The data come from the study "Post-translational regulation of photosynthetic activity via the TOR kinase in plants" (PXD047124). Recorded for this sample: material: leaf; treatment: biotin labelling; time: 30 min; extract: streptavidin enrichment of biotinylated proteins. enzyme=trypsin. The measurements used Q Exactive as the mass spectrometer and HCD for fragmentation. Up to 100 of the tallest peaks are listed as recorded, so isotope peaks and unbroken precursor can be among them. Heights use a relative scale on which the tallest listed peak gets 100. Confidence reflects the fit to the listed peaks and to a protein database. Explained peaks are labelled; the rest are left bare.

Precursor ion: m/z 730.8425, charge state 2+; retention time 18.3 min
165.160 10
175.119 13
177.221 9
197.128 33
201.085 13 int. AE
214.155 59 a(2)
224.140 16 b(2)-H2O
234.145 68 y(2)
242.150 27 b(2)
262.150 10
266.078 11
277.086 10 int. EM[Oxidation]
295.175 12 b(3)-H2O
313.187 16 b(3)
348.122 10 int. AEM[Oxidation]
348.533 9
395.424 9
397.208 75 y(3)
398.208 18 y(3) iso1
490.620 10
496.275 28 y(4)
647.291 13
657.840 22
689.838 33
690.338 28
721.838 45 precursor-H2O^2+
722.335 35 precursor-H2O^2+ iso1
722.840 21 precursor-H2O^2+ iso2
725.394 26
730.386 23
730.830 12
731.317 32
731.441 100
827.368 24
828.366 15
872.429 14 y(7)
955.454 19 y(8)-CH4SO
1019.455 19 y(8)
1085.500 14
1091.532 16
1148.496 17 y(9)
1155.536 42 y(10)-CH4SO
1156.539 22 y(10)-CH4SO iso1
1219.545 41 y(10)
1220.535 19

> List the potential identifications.
1. QLAEM[Oxidation]M[Oxidation]TQVYSK, probability 99%

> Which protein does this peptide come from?
UDP-glucuronate decarboxylase (LOC104237969, A0A1U7XLN7, Nicotiana sylvestris), residues 298 to 309 (not unique: other genes encoding it, 8).

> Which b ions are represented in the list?
b2 and b3.

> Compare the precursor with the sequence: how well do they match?
Theory gives m/z 730.8416; the error is then +1.2 ppm.

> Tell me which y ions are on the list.
y2, y3, y4, y7, y8, y9 and y10.